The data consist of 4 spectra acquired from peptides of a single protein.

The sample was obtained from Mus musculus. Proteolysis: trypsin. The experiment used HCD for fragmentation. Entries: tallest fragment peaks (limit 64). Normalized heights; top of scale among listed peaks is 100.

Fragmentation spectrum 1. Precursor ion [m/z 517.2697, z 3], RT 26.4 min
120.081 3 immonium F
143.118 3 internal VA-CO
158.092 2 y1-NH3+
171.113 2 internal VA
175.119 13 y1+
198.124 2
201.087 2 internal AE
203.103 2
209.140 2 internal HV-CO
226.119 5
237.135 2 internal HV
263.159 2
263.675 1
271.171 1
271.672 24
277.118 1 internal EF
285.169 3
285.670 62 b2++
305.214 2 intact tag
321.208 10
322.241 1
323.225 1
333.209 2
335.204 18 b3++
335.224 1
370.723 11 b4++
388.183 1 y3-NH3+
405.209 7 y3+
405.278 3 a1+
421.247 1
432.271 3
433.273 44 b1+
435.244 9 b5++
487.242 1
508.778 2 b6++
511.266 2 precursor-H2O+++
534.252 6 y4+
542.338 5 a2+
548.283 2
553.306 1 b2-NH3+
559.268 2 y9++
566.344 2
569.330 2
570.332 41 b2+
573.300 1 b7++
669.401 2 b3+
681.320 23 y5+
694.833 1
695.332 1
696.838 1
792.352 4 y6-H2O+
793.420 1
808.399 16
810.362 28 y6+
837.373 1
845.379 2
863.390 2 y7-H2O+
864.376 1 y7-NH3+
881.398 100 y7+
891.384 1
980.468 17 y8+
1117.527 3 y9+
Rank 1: (+304.21)-QHVAEFETER [very strong]

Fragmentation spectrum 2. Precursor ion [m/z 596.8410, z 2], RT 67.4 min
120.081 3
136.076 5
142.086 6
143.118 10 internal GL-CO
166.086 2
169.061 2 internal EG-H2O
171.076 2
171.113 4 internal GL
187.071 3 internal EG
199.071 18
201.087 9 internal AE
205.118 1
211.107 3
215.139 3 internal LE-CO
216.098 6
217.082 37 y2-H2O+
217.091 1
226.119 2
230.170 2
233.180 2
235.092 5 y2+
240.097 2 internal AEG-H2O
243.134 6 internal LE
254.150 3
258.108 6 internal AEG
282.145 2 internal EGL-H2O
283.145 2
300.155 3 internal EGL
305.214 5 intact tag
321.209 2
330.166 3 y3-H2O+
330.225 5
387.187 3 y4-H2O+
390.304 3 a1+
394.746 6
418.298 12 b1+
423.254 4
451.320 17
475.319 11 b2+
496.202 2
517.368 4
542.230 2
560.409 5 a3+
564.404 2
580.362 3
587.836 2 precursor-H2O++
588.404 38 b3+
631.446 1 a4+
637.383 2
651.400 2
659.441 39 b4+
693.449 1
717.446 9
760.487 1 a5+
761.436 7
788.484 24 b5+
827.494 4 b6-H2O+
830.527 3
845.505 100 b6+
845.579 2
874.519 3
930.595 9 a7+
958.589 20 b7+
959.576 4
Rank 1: (+304.21)-IGLAEGLES [very strong]

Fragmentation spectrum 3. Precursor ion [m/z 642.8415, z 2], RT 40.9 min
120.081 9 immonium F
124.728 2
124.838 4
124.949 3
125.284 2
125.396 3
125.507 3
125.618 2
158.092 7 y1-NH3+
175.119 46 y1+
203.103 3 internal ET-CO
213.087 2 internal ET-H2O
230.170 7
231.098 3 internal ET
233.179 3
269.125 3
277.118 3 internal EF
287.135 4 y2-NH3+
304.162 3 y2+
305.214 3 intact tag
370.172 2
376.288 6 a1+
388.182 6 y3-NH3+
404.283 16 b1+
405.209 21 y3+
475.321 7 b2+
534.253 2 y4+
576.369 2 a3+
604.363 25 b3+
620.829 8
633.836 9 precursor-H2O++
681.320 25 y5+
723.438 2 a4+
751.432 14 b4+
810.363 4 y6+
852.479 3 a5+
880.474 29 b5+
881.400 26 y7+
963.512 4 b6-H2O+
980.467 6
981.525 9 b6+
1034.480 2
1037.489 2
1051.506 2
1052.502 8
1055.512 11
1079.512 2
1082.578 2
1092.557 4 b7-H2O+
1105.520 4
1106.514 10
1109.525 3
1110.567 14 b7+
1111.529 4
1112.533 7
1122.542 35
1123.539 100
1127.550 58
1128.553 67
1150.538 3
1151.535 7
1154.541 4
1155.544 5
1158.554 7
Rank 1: (+304.21)-VAEFETER [very strong]

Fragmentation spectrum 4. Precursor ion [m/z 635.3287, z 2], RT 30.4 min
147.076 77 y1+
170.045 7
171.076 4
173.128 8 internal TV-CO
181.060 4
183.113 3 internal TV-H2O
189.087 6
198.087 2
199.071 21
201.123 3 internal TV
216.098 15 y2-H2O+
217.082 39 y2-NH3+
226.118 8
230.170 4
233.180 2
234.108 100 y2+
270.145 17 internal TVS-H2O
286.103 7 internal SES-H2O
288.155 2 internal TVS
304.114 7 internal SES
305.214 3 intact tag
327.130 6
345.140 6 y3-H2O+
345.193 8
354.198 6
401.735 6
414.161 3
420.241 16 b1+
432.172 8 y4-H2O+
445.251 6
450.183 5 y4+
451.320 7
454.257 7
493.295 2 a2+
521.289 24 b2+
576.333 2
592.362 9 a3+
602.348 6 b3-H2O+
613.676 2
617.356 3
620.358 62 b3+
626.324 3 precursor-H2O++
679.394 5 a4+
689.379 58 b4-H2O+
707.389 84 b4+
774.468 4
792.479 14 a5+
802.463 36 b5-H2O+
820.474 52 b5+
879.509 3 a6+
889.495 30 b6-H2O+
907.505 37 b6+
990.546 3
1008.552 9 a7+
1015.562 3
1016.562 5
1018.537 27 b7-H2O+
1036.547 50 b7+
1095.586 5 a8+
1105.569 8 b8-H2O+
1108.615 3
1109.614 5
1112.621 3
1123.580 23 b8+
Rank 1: (+304.21)-DTVSISESQ [very strong]

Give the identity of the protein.
Receptor-type tyrosine-protein phosphatase zeta (Ptprz1, B9EKR1).